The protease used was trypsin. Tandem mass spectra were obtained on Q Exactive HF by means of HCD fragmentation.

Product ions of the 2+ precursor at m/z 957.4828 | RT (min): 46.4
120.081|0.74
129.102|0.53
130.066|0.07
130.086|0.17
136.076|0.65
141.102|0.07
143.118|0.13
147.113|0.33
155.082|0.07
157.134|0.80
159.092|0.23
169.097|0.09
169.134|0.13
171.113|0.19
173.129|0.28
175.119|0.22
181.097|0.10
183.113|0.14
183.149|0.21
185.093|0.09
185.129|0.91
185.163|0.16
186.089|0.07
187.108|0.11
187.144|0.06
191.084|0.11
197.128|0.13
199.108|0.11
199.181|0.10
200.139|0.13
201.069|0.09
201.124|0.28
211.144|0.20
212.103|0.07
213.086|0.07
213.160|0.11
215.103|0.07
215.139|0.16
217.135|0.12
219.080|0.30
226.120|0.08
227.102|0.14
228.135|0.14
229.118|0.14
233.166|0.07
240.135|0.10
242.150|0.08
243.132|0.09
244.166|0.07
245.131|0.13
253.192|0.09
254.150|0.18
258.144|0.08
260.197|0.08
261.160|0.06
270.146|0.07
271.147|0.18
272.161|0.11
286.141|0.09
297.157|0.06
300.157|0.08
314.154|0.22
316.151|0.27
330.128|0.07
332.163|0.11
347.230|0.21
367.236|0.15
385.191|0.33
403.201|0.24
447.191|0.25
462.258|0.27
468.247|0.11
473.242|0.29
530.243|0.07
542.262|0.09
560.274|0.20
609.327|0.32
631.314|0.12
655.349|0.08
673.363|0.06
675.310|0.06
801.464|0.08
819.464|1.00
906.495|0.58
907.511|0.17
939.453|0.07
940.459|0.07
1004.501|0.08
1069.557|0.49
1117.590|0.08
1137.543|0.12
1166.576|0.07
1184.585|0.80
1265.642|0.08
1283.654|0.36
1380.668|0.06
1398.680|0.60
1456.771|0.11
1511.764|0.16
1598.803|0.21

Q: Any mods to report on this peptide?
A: No, there is none to report.

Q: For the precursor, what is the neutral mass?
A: From (m/z − 1.00728) × 2 we get 1912.951 Da.

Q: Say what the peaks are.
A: 147.11 -> y1 +K; 260.20 -> y2 +L; 347.23 -> y3 +S; 462.26 -> y4 +D; 609.33 -> y5 +F; 819.46 -> y7 +PL; 906.50 -> y8 +S; 1069.56 -> y9 +Y; 1184.59 -> y10 +D; 1283.65 -> y11 +V; 1398.68 -> y12 +D; 1511.76 -> y13 +L; 1598.80 -> y14 +S; 185.13 -> b2 +AL; 403.20 -> b4 +MS; 631.31 -> b6 +LD; 129.10 -> y1-H2O; 130.09 -> y1-NH3; 1166.58 -> y10-H2O; 1265.64 -> y11-H2O; 1380.67 -> y12-H2O; 385.19 -> b4-H2O; 157.13 -> a2; 173.13 -> int SL-CO; 183.11 -> int SL-H2O; 183.15 -> int PL-CO; 185.09 -> int SP; 187.11 -> int DV-CO; 191.08 -> int MS-CO; 201.07 -> int MS-H2O; 201.12 -> int SL; 211.14 -> int PL; 215.10 -> int DV; 217.14 -> int LM-CO; 219.08 -> int MS; 229.12 -> int LD; 233.17 -> int LF-CO; 245.13 -> int LM; 261.16 -> int LF; 314.15 -> int LMS-H2O; 316.15 -> int SLD; 330.13 -> int DVD; 332.16 -> int LMS; 447.19 -> int MSLD; 473.24 -> int PLFD; 560.27 -> int PLFDS; 120.08 -> Imm-F; 136.08 -> Imm-Y

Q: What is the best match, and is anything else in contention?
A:
- ALMSLDVDYSPLFDSLK - 0.99

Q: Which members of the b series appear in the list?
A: b2, b4 and b6.

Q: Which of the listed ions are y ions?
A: y1, y2, y3, y4, y5, y7, y8, y9, y10, y11, y12, y13 and y14.

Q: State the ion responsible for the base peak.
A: mz=819.464; ion=y7; description=the last 7 residues (PLFDSLK), charge 1+

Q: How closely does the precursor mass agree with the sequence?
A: The theoretical value, m/z 957.4819, yields a relative error of +1.0 ppm.